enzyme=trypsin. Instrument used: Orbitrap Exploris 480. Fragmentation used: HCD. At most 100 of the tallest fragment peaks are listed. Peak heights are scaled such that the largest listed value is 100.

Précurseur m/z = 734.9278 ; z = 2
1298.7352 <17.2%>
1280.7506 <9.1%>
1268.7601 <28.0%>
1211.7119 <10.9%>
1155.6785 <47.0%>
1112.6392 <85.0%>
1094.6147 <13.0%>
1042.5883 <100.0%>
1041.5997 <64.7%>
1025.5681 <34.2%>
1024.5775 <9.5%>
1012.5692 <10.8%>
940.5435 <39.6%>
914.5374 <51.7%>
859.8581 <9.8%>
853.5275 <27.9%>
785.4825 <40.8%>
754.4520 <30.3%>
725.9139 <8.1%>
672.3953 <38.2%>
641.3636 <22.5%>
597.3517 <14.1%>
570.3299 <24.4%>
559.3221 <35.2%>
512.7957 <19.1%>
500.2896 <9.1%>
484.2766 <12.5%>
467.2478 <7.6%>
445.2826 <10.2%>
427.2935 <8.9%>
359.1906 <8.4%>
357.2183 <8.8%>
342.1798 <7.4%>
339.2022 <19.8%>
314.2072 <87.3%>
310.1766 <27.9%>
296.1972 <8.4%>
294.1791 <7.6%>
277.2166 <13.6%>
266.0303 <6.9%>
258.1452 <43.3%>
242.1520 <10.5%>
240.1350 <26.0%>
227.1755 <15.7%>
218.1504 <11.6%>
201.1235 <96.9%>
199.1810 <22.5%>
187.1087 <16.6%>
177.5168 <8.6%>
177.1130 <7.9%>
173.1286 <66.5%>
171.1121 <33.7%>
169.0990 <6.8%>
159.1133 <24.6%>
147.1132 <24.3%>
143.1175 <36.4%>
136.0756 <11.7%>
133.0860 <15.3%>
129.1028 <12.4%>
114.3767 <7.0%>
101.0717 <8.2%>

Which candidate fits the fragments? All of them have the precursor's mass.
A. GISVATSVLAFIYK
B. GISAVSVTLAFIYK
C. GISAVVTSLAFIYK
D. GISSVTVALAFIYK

Choice A, GISVATSVLAFIYK.

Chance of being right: 99%
Peak labels:
129.1028	y1-H2O
136.0756	immonium Y
143.1175	a2
147.1132	y1
159.1133	int. SV-CO
169.0990	int. SV-H2O
171.1121	b2
187.1087	int. SV
240.1350	b3-H2O
258.1452	b3
310.1766	y2
339.2022	b4-H2O
357.2183	b4
359.1906	int. SVAT
445.2826	int. LAFI
512.7957	y9-NH3++
570.3299	y4
597.3517	y11-H2O++
641.3636	y5
725.9139	prec-H2O++
754.4520	y6
853.5275	y7
940.5435	y8
1024.5775	y9-NH3
1041.5997	y9
1094.6147	y10-H2O
1112.6392	y10
1211.7119	y11
1298.7352	y12
Likely interfering peptide: TVLIQELINNIAK [z=2] - b2 201.1235, y2 218.1504, b3 314.2072, b4 427.2935, y5 559.3221, y8 914.5374, y9 1042.5883, y10 1155.6785, y11 1268.7601